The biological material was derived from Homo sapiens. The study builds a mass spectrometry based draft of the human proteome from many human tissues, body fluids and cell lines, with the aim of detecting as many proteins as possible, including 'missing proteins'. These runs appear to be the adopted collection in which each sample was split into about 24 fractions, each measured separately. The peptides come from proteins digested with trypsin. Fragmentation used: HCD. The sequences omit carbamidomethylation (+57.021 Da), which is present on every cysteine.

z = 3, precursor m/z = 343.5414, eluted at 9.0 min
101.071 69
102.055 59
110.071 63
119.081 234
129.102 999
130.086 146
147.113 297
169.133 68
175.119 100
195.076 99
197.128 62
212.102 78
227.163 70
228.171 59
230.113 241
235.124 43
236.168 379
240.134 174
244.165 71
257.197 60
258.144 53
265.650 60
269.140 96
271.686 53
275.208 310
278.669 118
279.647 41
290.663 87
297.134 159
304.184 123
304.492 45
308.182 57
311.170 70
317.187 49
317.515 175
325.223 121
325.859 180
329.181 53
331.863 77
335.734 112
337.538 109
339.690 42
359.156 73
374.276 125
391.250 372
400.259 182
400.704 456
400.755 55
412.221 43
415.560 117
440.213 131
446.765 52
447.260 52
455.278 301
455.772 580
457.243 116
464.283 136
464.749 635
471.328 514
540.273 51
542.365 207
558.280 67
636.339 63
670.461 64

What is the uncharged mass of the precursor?
Multiplying (m/z − 1.00728) by 3 gives a neutral mass of 1027.602 Da.

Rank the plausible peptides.
TQEKAPVKK
Conf.: 0.99

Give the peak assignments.
129.102 is y1-H2O | 455.772 is y8-NH3(2+) | 471.328 is y4 | 236.168 is y4(2+) | 391.250 is y7-H2O(2+) | 275.208 is y2 | 455.278 is y8-H2O(2+) | 147.113 is y1 | 230.113 is b2 | 542.365 is y5 | 400.259 is y7(2+) | 240.134 is int. EK-H2O | 130.086 is y1-NH3 | 464.283 is y8(2+) | 374.276 is y3 | 325.223 is int. PVK | 457.243 is int. QEKA | 335.734 is y6(2+) | 337.538 is prec-H2O(3+) | 212.102 is b2-H2O | 359.156 is b3 | 311.170 is int. EKA-H2O | 101.071 is imm. Q | 169.133 is int. PV-CO | 670.461 is y6 | 197.128 is int. PV | 257.197 is y2-H2O | 228.171 is int. VK | 102.055 is imm. E | 271.686 is y5(2+) | 329.181 is int. EKA | 258.144 is int. EK | 540.273 is b5-H2O | 235.124 is b4-H2O(2+) | 279.647 is b5(2+)